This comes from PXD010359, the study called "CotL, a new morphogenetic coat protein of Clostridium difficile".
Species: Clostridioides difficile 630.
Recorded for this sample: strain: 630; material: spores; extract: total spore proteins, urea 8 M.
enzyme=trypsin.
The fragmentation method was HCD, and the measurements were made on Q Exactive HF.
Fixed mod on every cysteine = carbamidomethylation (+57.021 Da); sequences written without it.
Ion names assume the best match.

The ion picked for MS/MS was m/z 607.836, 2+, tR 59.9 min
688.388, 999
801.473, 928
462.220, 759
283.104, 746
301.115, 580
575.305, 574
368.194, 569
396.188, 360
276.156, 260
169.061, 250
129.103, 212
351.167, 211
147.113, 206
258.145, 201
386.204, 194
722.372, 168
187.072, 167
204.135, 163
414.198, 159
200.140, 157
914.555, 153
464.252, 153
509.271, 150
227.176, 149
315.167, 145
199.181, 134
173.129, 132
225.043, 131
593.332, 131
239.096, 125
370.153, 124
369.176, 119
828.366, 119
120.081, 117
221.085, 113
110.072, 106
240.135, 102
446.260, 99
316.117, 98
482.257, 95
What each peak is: y1 +K (147.113), y2 +E (276.156), y4 +GE (462.220), y5 +I (575.305), y6 +L (688.388), y7 +I (801.473), y8 +I (914.555), b2 +EG (187.072), b3 +N (301.115), b4 +I (414.198), y1-H2O (129.103), y2-H2O (258.145), b2-H2O (169.061), b3-H2O (283.104), b4-H2O (396.188), b5-H2O (509.271), a4 (386.204), int II-CO (199.181), int II (227.176), int GEE (316.117)
Peptide call: EGNIILIGEEK
Estimated confidence: confident
Theoretical neutral mass: 1213.6554 Da; Intensity explained: 70%; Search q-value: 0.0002; Protein match: PhoH-like protein (CD630_24411, Q182C7); Position in protein: 41-51; Organism: Clostridioides difficile; Precursor neutral mass: 1213.657 Da; Order not fixed by the main ion series: E1-G2, G8-E9